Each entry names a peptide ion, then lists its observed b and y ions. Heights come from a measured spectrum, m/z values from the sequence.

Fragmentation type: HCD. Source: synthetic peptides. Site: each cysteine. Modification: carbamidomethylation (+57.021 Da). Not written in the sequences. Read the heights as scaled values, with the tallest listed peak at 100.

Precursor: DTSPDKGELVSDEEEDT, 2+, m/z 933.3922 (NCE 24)
- peak(217.082, 13) b2
- peak(235.092, 14) y2
- peak(364.135, 11) y3
- peak(493.178, 13) y4
- peak(644.289, 14) b6
- peak(781.839, 40) y14^2
- peak(816.350, 25) b15^2
- peak(824.279, 59) y7
- peak(825.355, 22) y15^2
- peak(830.353, 26) b8
- peak(873.863, 30) b16^2
- peak(923.348, 30) y8
- peak(943.437, 57) b9
- peak(1036.432, 13) y9
- peak(1042.505, 100) b10
- peak(1129.537, 28) b11
- peak(1244.564, 25) b12
- peak(1373.607, 25) b13
- peak(1502.649, 20) b14

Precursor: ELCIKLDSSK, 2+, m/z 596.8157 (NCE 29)
- peak(147.113, 31) y1
- peak(234.145, 15) y2
- peak(243.134, 18) b2
- peak(321.177, 57) y3
- peak(339.195, 1) y6^2
- peak(395.737, 1) y7^2
- peak(403.165, 39) b3
- peak(436.204, 20) y4
- peak(475.752, 100) y8^2
- peak(516.249, 5) b4
- peak(532.294, 43) y9^2
- peak(549.288, 42) y5
- peak(677.383, 77) y6
- peak(757.428, 5) b6
- peak(790.467, 54) y7
- peak(872.455, 17) b7
- peak(950.498, 77) y8
- peak(959.487, 4) b8
- peak(1046.519, 5) b9

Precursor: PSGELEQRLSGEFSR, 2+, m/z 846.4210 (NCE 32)
- peak(175.119, 75) y1
- peak(185.092, 12) b2
- peak(262.151, 10) y2
- peak(371.156, 39) b4
- peak(409.219, 63) y3
- peak(484.240, 11) b5
- peak(540.283, 100) y9^2
- peak(613.283, 13) b6
- peak(661.347, 83) y11^2
- peak(682.315, 14) y6
- peak(754.379, 13) y13^2
- peak(795.400, 39) y7
- peak(797.895, 12) y14^2
- peak(1079.559, 15) y9
- peak(1283.623, 48) b12

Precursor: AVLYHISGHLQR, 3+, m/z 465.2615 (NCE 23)
- peak(171.113, 16) b2
- peak(175.119, 1) y1
- peak(277.164, 1) y4^2
- peak(284.197, 5) b3
- peak(303.178, 1) y2
- peak(305.675, 1) y5^2
- peak(349.191, 1) y6^2
- peak(405.733, 3) y7^2
- peak(416.262, 3) y3
- peak(421.232, 1) b8^2
- peak(474.262, 23) y8^2
- peak(489.761, 2) b9^2
- peak(553.320, 1) y4
- peak(555.794, 31) y9^2
- peak(584.319, 1) b5
- peak(610.333, 3) b11^2
- peak(610.342, 3) y5
- peak(612.336, 100) y10^2
- peak(661.870, 5) y11^2
- peak(697.374, 9) y6
- peak(810.458, 6) y7
- peak(947.517, 1) y8

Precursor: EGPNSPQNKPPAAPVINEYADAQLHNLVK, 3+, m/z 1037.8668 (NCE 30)
- peak(147.113, 39) y1
- peak(246.181, 38) y2
- peak(461.777, 20) y8^2
- peak(473.308, 47) y4
- peak(485.199, 24) b5
- peak(610.367, 61) y5
- peak(644.818, 34) b13^2
- peak(693.344, 29) b14^2
- peak(742.878, 39) b15^2
- peak(814.426, 30) y14^2
- peak(912.486, 60) y16^2
- peak(922.547, 39) y8
- peak(952.448, 55) b9
- peak(1037.574, 51) y9
- peak(1080.576, 73) y20^2
- peak(1108.611, 98) y10
- peak(1271.674, 96) y11
- peak(1288.628, 100) b13
- peak(1514.760, 55) y13

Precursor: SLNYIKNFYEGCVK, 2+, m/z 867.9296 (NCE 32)
- peak(147.113, 23) y1
- peak(201.123, 40) b2
- peak(246.181, 20) y2
- peak(315.166, 100) b3
- peak(406.212, 13) y3
- peak(463.233, 48) y4
- peak(478.230, 55) b4
- peak(572.776, 10) y9^2
- peak(591.314, 9) b5
- peak(592.276, 26) y5
- peak(629.318, 2) y10^2
- peak(710.850, 7) y11^2
- peak(755.339, 32) y6
- peak(767.872, 17) y12^2
- peak(824.414, 4) y13^2
- peak(833.452, 5) b7
- peak(902.408, 30) y7
- peak(980.520, 7) b8
- peak(1016.451, 66) y8
- peak(1143.583, 5) b9
- peak(1144.546, 82) y9
- peak(1257.630, 36) y10
- peak(1272.626, 2) b10
- peak(1329.647, 2) b11
- peak(1420.693, 11) y11
- peak(1489.678, 2) b12
- peak(1534.736, 7) y12

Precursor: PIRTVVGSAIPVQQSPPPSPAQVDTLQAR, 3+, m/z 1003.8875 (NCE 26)
- peak(175.119, 2) y1
- peak(441.264, 3) b9^2
- peak(497.806, 1) b10^2
- peak(549.799, 4) y10^2
- peak(588.346, 4) y5
- peak(641.841, 5) y12^2
- peak(690.367, 20) y13^2
- peak(703.373, 4) y6
- peak(723.925, 4) b14^2
- peak(738.894, 100) y14^2
- peak(767.441, 6) b15^2
- peak(782.410, 6) y15^2
- peak(802.442, 1) y7
- peak(815.967, 2) b16^2
- peak(881.520, 5) b9
- peak(930.500, 1) y8
- peak(994.604, 34) b10
- peak(1008.529, 7) y19^2
- peak(1098.590, 5) y10
- peak(1190.726, 6) b12
- peak(1282.675, 8) y12
- peak(1318.784, 3) b13
- peak(1379.728, 16) y13
- peak(1446.843, 3) b14
- peak(1476.781, 23) y14
- peak(1533.875, 25) b15
- peak(1563.812, 4) y15

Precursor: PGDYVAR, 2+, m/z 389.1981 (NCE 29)
- peak(155.081, 9) b2
- peak(175.119, 14) y1
- peak(246.156, 5) y2
- peak(270.108, 11) b3
- peak(345.224, 7) y3
- peak(433.172, 2) b4
- peak(508.288, 36) y4
- peak(532.240, 1) b5
- peak(623.315, 23) y5
- peak(680.336, 100) y6

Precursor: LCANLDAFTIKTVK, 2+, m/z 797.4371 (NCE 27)
- peak(147.113, 19) y1
- peak(246.181, 6) y2
- peak(274.122, 82) b2
- peak(345.159, 27) b3
- peak(347.229, 24) y3
- peak(459.202, 35) b4
- peak(475.324, 20) y4
- peak(568.340, 3) y10^2
- peak(572.286, 25) b5
- peak(588.408, 13) y5
- peak(625.361, 9) y11^2
- peak(660.880, 38) y12^2
- peak(687.313, 17) b6
- peak(689.456, 19) y6
- peak(724.384, 3) b13^2
- peak(740.895, 62) y13^2
- peak(758.350, 4) b7
- peak(836.524, 30) y7
- peak(905.419, 3) b8
- peak(907.561, 49) y8
- peak(1022.588, 100) y9
- peak(1135.672, 37) y10
- peak(1249.715, 46) y11
- peak(1320.752, 77) y12

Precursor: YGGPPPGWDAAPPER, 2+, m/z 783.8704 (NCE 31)
- peak(175.119, 10) y1
- peak(221.092, 8) b2
- peak(278.114, 21) b3
- peak(304.162, 1) y2
- peak(375.166, 16) b4
- peak(401.214, 7) y3
- peak(472.219, 15) b5
- peak(498.267, 78) y4
- peak(548.265, 13) y10^2
- peak(569.304, 13) y5
- peak(596.791, 92) y11^2
- peak(626.293, 3) b7
- peak(640.341, 32) y6
- peak(645.317, 77) y12^2
- peak(673.828, 8) y13^2
- peak(702.339, 1) y14^2
- peak(755.368, 25) y7
- peak(812.373, 3) b8
- peak(927.400, 2) b9
- peak(941.448, 12) y8
- peak(998.469, 19) y9
- peak(1069.474, 4) b11
- peak(1095.522, 93) y10
- peak(1192.575, 100) y11
- peak(1289.627, 4) y12
- peak(1346.649, 2) y13
- peak(1403.670, 2) y14

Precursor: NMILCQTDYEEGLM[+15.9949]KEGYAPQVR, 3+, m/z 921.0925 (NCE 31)
- peak(175.119, 18) y1
- peak(246.091, 100) b2
- peak(359.175, 88) b3
- peak(472.259, 10) b4
- peak(499.299, 38) y4
- peak(570.336, 19) y5
- peak(682.853, 12) y12^2
- peak(733.399, 7) y6
- peak(747.375, 5) y13^2
- peak(790.421, 26) y7
- peak(893.427, 14) y15^2
- peak(919.463, 28) y8
- peak(950.941, 9) y16^2
- peak(1001.465, 8) y17^2
- peak(1047.558, 16) y9
- peak(1065.494, 9) y18^2
- peak(1145.509, 16) y19^2
- peak(1194.594, 10) y10
- peak(1202.051, 20) y20^2
- peak(1364.699, 7) y12
- peak(1493.742, 5) y13

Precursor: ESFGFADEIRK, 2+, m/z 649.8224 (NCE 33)
- peak(147.113, 8) y1
- peak(217.082, 15) b2
- peak(303.214, 10) y2
- peak(366.206, 5) y6^2
- peak(416.298, 23) y3
- peak(421.172, 6) b4
- peak(439.740, 12) y7^2
- peak(468.251, 19) y8^2
- peak(541.785, 22) y9^2
- peak(545.341, 28) y4
- peak(585.301, 14) y10^2
- peak(660.367, 47) y5
- peak(731.405, 100) y6
- peak(878.473, 42) y7
- peak(935.495, 98) y8
- peak(1082.563, 23) y9
- peak(1152.532, 2) b10
- peak(1169.595, 4) y10